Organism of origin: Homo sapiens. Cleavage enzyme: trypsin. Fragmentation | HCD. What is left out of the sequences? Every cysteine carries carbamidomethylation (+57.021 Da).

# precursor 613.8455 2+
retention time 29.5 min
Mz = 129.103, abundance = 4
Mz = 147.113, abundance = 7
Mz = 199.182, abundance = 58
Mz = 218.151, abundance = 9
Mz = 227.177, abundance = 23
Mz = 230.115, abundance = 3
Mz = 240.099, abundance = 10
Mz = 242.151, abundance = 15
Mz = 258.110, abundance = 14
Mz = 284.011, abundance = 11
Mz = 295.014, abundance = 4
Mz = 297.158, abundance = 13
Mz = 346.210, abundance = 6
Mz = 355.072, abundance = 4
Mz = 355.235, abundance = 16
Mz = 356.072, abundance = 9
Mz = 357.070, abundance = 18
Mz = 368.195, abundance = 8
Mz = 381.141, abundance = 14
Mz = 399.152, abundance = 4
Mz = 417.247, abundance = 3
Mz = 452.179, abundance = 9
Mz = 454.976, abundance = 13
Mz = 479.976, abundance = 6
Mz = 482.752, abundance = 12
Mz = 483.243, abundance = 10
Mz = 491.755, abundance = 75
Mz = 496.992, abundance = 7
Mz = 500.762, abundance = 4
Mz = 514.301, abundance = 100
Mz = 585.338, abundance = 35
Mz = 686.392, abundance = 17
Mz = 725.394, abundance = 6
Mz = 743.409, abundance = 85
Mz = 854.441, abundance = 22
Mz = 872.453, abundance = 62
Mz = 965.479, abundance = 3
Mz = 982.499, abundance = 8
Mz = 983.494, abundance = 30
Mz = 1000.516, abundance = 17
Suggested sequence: LLQQ[Deamidated]GTAPAQAK - 99%
PTMs: deamidation on Q4; Monoisotopic mass: 1225.6667 Da; Cleavages seen: 10 of 11; Protein match: Transcriptional repressor p66-alpha (GATAD2A, Q86YP4); Organism: Homo sapiens; Observed mass: 1225.676 Da; Residues whose order the peaks leave open: none
Interpreted peaks:
129.103,y1-H2O
147.113,y1
199.182,a2
218.151,y2
227.177,b2
230.115,int(GTA)
242.151,int(LQ)
258.110,int(QQ[Deamidated])
297.158,int(PAQ)
346.210,y3
355.235,b3
368.195,int(APAQ)
417.247,y4
491.755,y10-H2O^2
500.762,y10^2
514.301,y5
585.338,y6
686.392,y7
725.394,y8-H2O
743.409,y8
854.441,y9-H2O
872.453,y9
982.499,y10-H2O
1000.516,y10